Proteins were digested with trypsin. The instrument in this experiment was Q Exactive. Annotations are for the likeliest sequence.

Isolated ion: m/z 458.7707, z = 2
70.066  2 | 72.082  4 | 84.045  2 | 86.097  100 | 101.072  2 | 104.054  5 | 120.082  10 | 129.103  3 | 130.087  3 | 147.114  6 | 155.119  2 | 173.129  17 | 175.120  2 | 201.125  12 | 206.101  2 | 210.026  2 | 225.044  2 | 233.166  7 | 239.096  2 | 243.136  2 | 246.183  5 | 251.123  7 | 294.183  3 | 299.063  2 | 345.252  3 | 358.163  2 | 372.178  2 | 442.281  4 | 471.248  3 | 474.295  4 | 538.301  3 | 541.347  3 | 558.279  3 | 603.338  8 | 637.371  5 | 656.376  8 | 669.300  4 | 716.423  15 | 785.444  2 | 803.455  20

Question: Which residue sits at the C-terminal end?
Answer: K, that is, lysine.

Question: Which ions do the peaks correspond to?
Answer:
86.097,immonium L/I
803.455,y_7
173.129,a_2
716.423,y_6
201.125,b_2
603.338,y_5
147.114,y_1
246.183,y_2
474.295,y_4
72.082,immonium V
471.248,LEEV internal
129.103,y_1-H2O
345.252,y_3
130.087,y_1-NH3
785.444,y_7-H2O
372.178,LEE internal
243.136,LE internal
84.045,immonium E-H2O
358.163,EEV internal

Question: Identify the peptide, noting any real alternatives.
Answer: LSLEEVVK (99%)

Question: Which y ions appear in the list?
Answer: y1, y2, y3, y4, y5, y6 and y7.

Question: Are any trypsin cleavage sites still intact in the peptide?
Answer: No missed cleavages.